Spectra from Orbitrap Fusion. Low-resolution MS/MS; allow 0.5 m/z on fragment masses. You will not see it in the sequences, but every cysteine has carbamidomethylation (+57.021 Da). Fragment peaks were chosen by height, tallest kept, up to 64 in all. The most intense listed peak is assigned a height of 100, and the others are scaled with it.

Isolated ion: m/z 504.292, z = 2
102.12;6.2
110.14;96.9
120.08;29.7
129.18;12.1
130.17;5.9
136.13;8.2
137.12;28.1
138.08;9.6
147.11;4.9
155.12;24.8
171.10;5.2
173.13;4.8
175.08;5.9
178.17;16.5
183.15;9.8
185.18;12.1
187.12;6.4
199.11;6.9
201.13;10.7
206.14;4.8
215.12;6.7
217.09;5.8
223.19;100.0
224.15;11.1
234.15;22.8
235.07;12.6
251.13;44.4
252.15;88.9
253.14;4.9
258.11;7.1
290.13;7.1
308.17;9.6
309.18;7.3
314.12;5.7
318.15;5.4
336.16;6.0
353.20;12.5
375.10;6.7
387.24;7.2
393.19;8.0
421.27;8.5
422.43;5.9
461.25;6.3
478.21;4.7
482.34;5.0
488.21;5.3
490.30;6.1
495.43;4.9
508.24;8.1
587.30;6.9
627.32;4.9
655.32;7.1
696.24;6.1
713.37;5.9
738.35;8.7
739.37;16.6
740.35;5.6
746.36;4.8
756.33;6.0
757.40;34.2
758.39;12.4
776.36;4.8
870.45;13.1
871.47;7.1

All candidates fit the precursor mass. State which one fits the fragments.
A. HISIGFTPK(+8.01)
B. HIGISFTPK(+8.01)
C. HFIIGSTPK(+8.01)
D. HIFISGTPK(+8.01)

Answer: B

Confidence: high, 99%
Labelled peaks:
immonium F 120.08
y1-H2O 137.12
y1 155.12
a2 223.19
y2-H2O 234.15
b2 251.13
y2 252.15
b3-H2O 290.13
b3 308.17
y3-NH3 336.16
y3 353.20
b4 421.27
y4-H2O 482.34
b5-H2O 490.30
b5 508.24
y5 587.30
a6 627.32
b6 655.32
b7-H2O 738.35
y7-H2O 739.37
b7 756.33
y7 757.40
y7 M+1 758.39
y8 870.45
y8 M+1 871.47